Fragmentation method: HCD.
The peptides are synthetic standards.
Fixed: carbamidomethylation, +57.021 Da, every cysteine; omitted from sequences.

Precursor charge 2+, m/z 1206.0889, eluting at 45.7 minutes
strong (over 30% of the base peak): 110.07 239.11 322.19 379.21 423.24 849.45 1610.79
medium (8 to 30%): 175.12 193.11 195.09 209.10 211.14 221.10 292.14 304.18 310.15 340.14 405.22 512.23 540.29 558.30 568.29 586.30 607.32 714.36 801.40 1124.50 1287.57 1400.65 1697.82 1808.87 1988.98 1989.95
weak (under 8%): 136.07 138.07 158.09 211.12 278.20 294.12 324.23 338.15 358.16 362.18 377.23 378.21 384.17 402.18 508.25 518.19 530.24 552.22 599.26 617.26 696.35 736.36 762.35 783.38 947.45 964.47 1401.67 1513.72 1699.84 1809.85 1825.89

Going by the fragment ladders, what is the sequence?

The neutral mass calculated from the precursor m/z 1206.0889 and charge 2+ is 2410.163 Da.

y series, C-terminal residue first, counted from water plus a proton (19.018):
y1 175.12: +156.10 = R
y3 379.21: +204.09 = possibly F + G (order not shown)
y4 508.25: +129.04 = E
y5 607.32: +99.07 = V
y6 736.36: +129.04 = E
y7 849.45: +113.09 = L/I
y8 964.47: +115.02 = D
y9 1124.50: +160.03 = C(+57.02)
y10 1287.57: +163.07 = Y
y11 1400.65: +113.08 = L/I
y12 1513.72: +113.07 = L/I
y13 1610.79: +97.07 = P
y14 1697.82: +87.03 = S
y15 1825.89: +128.07 = Q
From: last y ion; to: whole peptide (MH+); difference: 585.28 = a gap, left open

b-ion series, N-terminus onward, starting at 1.007 (a proton):
b? 322.19: +321.18 = a gap, left open
b? 423.24: +101.05 = T
b? 586.30: +163.06 = Y
b? 714.36: +128.06 = Q
b? 801.40: +87.04 = S

That gives <gap 321.18>TYQSPLLYCDLEVE<gap 204.09>R; these steps do not settle the rest. Each L may be isoleucine.

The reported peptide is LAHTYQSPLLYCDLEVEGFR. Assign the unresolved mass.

- LAH: calculated 321.180, observed 321.18
- GF: calculated 204.090, observed 204.09
Its calculated mass is 2410.163 Da, and the precursor gives 2410.163.

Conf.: 0.90
Alternatives: LAHTYQSPLLYCDLEVEFGR - 0.10
Identified fragments for the first candidate:
- y1, 175.12
- y3, 379.21
- y4, 508.25
- y5, 607.32
- y6, 736.36
- y7, 849.45
- y8, 964.47
- y9, 1124.50
- y10, 1287.57
- y11, 1400.65
- y12, 1513.72
- y13, 1610.79
- y14, 1697.82
- y15, 1825.89
- y16, 1988.98
- b3, 322.19
- b4, 423.24
- b5, 586.30
- b6, 714.36
- b7, 801.40
- y1-NH3, 158.09
- y3-NH3, 362.18
- y8-NH3, 947.45
- y15-NH3, 1808.87
- b3-H2O, 304.18
- b4-H2O, 405.22
- b5-H2O, 568.29
- b6-H2O, 696.35
- b7-H2O, 783.38
- a5, 558.30
- internal-AH, 209.10
- internal-HT-CO, 211.12
- internal-PL, 211.14
- internal-HT-H2O, 221.10
- internal-HT, 239.11
- internal-AHT, 310.15
- internal-PLL, 324.23
- internal-HTY-H2O, 384.17
- internal-HTY, 402.18
- internal-CDLE, 518.19
- internal-PLLYCD, 762.35
- H immonium, 110.07
- Y immonium, 136.07